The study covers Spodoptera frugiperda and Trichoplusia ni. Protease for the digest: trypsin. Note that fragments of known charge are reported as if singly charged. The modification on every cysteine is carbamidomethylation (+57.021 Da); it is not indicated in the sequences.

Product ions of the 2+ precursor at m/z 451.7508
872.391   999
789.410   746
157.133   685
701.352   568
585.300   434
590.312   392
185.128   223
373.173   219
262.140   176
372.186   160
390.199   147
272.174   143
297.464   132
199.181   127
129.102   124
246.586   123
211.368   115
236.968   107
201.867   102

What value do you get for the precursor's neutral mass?
Neutral mass = 2 × (m/z − 1.00728) = 901.487 Da.

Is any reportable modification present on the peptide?
Nope.

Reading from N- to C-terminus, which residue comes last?
It is lysine (K).

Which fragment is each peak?
262.140 [y2 +DK] | 390.199 [y3 +Q] | 590.312 [y5 +SL] | 789.410 [y7 +AQ] | 185.128 [b2 +LA] | 129.102 [y1-H2O] | 372.186 [y3-H2O] | 373.173 [y3-NH3] | 701.352 [y6-NH3] | 157.133 [a2]

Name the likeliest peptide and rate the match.
LAQSLQDK
Confidence: firm

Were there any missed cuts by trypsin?
No missed sites.

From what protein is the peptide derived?
Ankyrin-1-like isoform X1 (LOC113497879, A0A7E5VYS0, Trichoplusia ni), residues 2093 to 2100.